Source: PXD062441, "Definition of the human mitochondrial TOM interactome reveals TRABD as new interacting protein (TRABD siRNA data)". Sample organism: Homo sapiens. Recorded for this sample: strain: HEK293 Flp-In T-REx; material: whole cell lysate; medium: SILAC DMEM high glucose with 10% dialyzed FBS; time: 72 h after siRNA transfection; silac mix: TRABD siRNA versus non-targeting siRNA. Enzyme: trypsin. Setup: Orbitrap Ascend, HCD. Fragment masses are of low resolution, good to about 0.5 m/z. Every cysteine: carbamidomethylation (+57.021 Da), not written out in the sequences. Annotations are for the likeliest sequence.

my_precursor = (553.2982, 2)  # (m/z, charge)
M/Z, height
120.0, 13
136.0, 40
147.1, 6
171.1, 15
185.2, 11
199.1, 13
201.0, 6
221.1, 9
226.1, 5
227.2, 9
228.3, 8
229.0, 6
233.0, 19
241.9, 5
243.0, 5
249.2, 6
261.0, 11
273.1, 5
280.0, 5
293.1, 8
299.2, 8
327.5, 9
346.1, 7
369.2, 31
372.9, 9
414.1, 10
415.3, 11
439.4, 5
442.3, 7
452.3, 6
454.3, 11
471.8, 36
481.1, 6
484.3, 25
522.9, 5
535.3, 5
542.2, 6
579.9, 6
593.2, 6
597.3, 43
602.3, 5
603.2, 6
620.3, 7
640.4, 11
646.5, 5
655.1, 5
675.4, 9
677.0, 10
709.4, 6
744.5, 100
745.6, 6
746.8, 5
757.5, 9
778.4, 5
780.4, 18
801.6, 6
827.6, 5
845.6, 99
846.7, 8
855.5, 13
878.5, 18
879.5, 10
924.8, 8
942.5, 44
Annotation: 744.5 is y6 | 845.6 is y7 | 942.5 is y8 | 597.3 is y5 | 471.8 is y8^2 | 369.2 is y3 | 484.3 is y4 | 233.0 is a2 | 120.0 is imm(F) | 261.0 is b2 | 185.2 is y1 | 372.9 is y6^2 | 846.7 is y7+i | 299.2 is y5^2 | 709.4 is a6 | 745.6 is y6+i | 827.6 is y7-H2O
Best hit: YPTFIDALR[+10.0083]
How sure: confident, 99%
Close rivals: none close
Theoretical neutral mass: 1104.5843 Da | Precursor error: -2.2 ppm | Matched intensity: 54% | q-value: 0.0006 | Taxon: Homo sapiens